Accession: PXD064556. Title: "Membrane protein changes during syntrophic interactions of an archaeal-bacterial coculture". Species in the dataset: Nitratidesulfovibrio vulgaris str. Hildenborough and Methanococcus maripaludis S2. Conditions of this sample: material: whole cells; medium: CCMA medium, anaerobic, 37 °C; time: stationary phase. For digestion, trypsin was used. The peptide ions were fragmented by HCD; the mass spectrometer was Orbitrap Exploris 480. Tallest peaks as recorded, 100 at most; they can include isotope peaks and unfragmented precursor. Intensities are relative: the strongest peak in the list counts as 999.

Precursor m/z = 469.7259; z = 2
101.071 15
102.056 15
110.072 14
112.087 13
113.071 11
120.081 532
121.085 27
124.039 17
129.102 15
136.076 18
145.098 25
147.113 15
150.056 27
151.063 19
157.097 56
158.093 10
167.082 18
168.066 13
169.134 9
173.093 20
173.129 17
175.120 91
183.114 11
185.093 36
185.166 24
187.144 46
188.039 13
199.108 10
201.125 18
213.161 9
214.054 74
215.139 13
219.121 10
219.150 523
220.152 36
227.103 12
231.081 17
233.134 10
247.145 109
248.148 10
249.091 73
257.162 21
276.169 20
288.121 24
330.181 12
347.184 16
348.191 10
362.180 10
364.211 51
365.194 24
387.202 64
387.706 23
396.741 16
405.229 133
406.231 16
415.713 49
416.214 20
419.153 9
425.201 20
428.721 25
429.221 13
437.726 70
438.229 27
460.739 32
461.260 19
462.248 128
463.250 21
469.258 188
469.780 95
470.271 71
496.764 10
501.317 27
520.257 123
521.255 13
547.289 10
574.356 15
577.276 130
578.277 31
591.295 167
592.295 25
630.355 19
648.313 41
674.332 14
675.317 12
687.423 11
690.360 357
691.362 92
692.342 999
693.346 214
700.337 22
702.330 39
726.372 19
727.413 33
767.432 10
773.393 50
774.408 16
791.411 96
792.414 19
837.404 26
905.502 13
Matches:
1. TM(ox)LDWTR [secure]
Formula: C40H63N11O13S | Calculated mass: 937.4328 Da | Intensity explained: 21% | Backbone bonds with an ion: 6 of 6 | Species: Nitratidesulfovibrio vulgaris | Measured neutral mass: 937.437 Da
Peak assignments: 112.087 (imm R-NH3), 158.093 (y1-NH3), 175.120 (y1), 185.093 (b2-CH4SO), 231.081 (b2-H2O), 249.091 (b2), 276.169 (y2), 362.180 (b3), 437.726 (parent-CH4SO^2), 438.229 (parent-CH4SO^2 isotope), 462.248 (y3), 463.250 (y3 isotope), 577.276 (y4), 578.277 (y4 isotope), 690.360 (y5), 691.362 (y5 isotope), 700.337 (b6-CH4SO), 773.393 (y6-CH4SO), 837.404 (y6)
Likely co-fragmented peptide: FVTADMVR (2+), giving 247.145 (b2), 348.191 (b3), 405.229 (y3), 520.257 (y4), 591.295 (y5), 692.342 (y6), 791.411 (y7)